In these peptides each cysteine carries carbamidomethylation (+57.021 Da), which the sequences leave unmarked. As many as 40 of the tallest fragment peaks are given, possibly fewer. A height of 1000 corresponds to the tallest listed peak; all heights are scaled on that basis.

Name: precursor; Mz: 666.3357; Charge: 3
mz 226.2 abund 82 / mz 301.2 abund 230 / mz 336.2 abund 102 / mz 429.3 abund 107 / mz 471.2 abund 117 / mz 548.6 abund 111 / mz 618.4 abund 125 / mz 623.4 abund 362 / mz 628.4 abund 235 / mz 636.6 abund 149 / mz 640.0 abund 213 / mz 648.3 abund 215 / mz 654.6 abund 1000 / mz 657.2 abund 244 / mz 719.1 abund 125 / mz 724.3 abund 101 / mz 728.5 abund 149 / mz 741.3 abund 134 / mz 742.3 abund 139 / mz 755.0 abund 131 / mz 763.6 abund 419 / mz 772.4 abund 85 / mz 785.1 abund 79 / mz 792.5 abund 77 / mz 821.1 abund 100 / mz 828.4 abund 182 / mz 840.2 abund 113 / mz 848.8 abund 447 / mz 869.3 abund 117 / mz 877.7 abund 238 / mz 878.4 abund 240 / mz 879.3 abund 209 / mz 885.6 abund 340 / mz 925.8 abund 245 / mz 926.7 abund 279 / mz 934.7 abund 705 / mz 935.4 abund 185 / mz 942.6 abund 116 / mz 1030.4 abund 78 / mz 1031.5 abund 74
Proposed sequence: KLNDAQ[Deamidated]APKEEDNNKPGK (prob. 75%); or KLN[Deamidated]DAQAPKEEDNNKPGK (prob. 20%)
Localization is not certain.
Protein match: Immunoglobulin G-binding protein A (spa, P38507) | Species: Staphylococcus aureus
Peak assignments for the leading candidate:
301.2  y3
336.2  b6^2
429.3  y4
471.2  b4
548.6  b10^2
628.4  y11^2
657.2  y6
724.3  b7-18
728.5  y13^2
742.3  b7
755.0  y14-18^2
763.6  y14^2
772.4  y7
785.1  b14^2
848.8  b15^2
878.4  y16^2
925.8  b17^2 or y17-18^2
934.7  y17^2
1030.4  y9

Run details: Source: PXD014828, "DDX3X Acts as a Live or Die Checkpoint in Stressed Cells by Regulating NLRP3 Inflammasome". Organism: Mus musculus. The sample: material: bone marrow-derived macrophages; extract: antibody immunoprecipitate, in-gel trypsin/LysC digest. Proteins were proteolysed with trypsin. MS used: Q Exactive. Fragment m/z values are accurate only to about 0.5.